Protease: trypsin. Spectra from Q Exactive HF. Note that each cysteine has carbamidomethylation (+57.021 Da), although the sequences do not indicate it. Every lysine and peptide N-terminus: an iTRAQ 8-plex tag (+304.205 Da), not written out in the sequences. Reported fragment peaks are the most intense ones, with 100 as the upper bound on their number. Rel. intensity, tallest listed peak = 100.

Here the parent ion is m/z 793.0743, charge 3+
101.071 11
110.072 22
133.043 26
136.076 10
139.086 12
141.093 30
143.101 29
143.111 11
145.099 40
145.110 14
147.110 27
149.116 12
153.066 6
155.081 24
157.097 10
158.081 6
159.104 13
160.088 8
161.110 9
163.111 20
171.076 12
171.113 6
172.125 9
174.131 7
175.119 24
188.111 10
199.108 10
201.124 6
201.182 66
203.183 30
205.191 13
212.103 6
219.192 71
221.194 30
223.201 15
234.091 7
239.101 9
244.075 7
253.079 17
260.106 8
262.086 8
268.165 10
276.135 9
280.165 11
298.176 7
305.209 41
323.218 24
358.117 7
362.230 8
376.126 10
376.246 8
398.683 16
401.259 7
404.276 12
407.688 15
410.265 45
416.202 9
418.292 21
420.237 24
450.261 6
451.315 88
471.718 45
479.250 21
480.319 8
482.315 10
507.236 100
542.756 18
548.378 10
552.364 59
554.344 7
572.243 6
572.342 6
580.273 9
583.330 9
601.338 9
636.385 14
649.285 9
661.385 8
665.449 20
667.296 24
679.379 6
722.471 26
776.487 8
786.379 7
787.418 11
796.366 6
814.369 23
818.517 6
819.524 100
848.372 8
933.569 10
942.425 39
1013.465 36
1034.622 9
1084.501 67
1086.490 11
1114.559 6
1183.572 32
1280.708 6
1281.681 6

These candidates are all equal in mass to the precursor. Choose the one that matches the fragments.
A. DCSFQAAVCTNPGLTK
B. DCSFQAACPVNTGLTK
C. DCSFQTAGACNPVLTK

A fits best. Match counts for b and y ions: 16 for A, 11 for B and 8 for C.

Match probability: 99%
What each peak is:
101.071: imm(Q)
133.043: imm(C(cam))
268.165: internal-PGL
358.117: internal-CTN-H2O
376.126: internal-CTN
401.259: y5-H2O++
410.265: y5++
420.237: b1
451.315: y1
552.364: y2
580.273: b2
649.285: b3-H2O
665.449: y3
667.296: b3
722.471: y4
786.379: a4
796.366: b4-H2O
814.369: b4
819.524: y5
933.569: y6
942.425: b5
1013.465: b6
1034.622: y7
1084.501: b7
1183.572: b8